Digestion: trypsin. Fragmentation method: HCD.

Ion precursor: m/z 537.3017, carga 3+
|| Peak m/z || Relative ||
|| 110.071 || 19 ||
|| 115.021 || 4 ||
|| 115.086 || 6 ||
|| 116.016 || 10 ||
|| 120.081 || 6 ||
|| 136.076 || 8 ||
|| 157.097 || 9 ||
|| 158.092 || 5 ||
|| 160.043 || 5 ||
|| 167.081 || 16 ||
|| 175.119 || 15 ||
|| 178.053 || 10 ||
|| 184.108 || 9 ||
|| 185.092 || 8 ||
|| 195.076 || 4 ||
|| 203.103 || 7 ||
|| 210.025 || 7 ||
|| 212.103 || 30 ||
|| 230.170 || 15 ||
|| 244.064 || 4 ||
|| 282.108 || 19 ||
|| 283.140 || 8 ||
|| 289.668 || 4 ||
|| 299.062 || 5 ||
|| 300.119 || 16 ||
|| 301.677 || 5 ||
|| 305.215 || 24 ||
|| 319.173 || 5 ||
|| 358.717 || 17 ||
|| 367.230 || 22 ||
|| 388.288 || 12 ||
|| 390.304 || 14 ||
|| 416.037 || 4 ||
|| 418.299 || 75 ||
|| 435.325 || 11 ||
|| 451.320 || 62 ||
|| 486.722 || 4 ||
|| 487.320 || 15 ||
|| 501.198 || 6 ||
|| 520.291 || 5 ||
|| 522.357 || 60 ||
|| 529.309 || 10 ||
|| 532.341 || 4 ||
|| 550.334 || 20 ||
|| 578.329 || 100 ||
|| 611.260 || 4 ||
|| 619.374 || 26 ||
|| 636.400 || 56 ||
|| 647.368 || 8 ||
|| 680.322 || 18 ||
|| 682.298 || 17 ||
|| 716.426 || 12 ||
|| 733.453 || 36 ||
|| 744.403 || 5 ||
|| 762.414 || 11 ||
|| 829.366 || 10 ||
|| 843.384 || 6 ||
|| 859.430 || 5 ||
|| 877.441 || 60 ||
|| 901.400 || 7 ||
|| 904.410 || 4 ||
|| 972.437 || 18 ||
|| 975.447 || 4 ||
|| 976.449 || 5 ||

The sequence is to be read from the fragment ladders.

Precursor m/z 537.3017, charge 3+, neutral mass 1608.883 Da.

Start at 19.018 (water plus a proton) and follow the y series from the C-terminus:
y1 451.320: +432.302 = K(+304.21)
y2 522.357: +71.037 = A
y3 636.400: +114.043 = N
y4 733.453: +97.053 = P
Remaining mass between the last y ion and MH+: 876.44 = a gap of unknown composition

b ladder (N-terminus first), start = proton (1.007):
b1 418.299: +417.292 = L/I with the terminal +304.21
b2 578.329: +160.030 = C(+57.02)
b4 762.414: +184.085 = a gap, perhaps P + S
b5 877.441: +115.027 = D

Partial sequence: (tmtpro)-LC(cam)<184.085>DPNAK(tmtpro). Each L may be isoleucine.

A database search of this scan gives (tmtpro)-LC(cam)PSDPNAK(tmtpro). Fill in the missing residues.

The gap of 184.085 is PS, calculated 184.085.
Whole peptide: calculated 1608.879 Da, measured 1608.883.

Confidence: near certain, 99%
Assigned peaks: 157.097 int. PS-CO; 167.081 int. PS-H2O; 184.108 int. PN-CO; 185.092 int. PS; 212.103 int. PN; 282.108 int. PSD-H2O; 283.140 int. PNA; 300.119 int. PSD; 305.215 intact tag; 358.717 y4-NH3^2; 367.230 y4^2; 390.304 a1; 418.299 b1; 451.320 y1; 522.357 y2; 550.334 a2; 578.329 b2; 619.374 y3-NH3; 636.400 y3; 716.426 y4-NH3; 733.453 y4; 744.403 b4-H2O; 762.414 b4; 859.430 b5-H2O; 877.441 b5